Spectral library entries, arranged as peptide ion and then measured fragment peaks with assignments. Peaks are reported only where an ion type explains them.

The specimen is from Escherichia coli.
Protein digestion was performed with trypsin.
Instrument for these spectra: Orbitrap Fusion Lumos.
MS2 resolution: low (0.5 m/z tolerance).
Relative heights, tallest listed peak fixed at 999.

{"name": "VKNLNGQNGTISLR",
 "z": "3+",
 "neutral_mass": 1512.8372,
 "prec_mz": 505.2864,
 "m_z": [646.28, 488.31, 175.14, 375.21, 647.25, 760.30, 228.21, 342.10, 288.17, 871.40, 589.30, 200.19, 158.04],
 "rel_int": [999, 780, 475, 461, 326, 310, 210, 174, 151, 147, 139, 127, 112],
 "label": ["y(6)+", "y(4)+", "y(1)+", "y(3)+", "y(6)+ iso1", "y(7)+", "b(2)+ or b(4)++", "b(3)+", "y(2)+", "y(8)-NH3+", "y(5)+", "a(2)+", "y(1)-NH3+"]}
Probability: 99%

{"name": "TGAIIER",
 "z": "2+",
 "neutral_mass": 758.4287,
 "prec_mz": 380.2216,
 "m_z": [175.14, 86.11, 530.26, 417.20, 159.05, 304.16, 158.05, 157.10, 287.14, 230.12, 531.20, 212.06, 286.14],
 "rel_int": [999, 880, 500, 309, 295, 288, 285, 203, 192, 170, 155, 133, 130],
 "label": ["y(1)+", "immonium L/I", "y(4)+", "y(3)+", "b(2)+", "y(2)+", "y(1)-NH3+", "y(1)-H2O+", "y(2)-NH3+", "b(3)+", "y(4)+ iso1", "b(3)-H2O+", "y(2)-H2O+"]}
Probability: 99%